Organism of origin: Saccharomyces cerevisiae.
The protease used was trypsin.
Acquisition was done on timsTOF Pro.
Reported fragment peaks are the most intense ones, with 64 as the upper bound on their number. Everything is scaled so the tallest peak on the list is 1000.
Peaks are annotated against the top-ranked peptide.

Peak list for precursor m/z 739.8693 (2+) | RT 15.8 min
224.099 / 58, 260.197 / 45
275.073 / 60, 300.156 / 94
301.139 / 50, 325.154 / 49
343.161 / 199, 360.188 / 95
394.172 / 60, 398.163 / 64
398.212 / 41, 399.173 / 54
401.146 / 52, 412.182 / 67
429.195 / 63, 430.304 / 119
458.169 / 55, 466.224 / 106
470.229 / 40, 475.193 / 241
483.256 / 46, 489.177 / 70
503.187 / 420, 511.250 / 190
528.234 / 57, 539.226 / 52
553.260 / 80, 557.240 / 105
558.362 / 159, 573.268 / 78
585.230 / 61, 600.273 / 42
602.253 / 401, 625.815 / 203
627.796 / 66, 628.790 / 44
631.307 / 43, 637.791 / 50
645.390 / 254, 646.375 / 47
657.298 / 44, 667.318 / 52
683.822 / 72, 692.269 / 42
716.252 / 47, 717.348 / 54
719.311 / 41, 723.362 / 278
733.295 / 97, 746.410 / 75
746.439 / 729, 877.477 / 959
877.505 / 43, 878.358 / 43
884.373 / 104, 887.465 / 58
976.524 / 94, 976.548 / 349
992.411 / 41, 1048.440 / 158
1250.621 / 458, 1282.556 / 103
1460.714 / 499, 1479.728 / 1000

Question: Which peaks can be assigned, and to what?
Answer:
y2 260.197
y4 430.304
y5 558.362
y6 645.390
y7 746.439
y8 877.477
y9 976.548
y11 1250.621
y11++ 625.815
b3 343.161
b4 503.187
b5 602.253
b6 733.295
b3-H2O 325.154
b5-NH3 585.230
a4 475.193
int. DNC(+57.02)V 489.177

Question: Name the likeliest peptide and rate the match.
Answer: LDNC(+57.02)VMTSQGILK
Match confidence: very high, 99%
Next best: none found

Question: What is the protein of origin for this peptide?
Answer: Serine/threonine-protein kinase HRK1 (HRK1, Q08732), residues 343 to 355.

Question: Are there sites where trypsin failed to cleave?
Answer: No.

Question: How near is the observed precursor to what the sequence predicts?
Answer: Compared with the calculated m/z (739.8707), the error amounts to -1.9 ppm.